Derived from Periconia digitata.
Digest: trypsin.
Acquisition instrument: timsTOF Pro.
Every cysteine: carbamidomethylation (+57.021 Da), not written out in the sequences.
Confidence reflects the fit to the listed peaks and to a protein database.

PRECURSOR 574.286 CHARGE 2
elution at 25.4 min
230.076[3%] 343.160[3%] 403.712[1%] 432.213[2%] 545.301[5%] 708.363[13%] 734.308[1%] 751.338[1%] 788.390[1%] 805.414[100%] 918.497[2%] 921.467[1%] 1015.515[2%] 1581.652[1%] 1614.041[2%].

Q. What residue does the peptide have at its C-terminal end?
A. Arginine (R)

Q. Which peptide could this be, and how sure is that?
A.
1. DNIPYLEQR [high, 99%]

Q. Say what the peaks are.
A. 432.213 -> y3, 545.301 -> y4, 708.363 -> y5, 805.414 -> y6, 918.497 -> y7, 230.076 -> b2, 343.160 -> b3, 788.390 -> y6-NH3, 1015.515 -> y8-NH3

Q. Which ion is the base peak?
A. The peak at m/z 805.414 comes from y6, that is, the last 6 residues (PYLEQR), charge 1+.

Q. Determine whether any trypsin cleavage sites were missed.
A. No, none.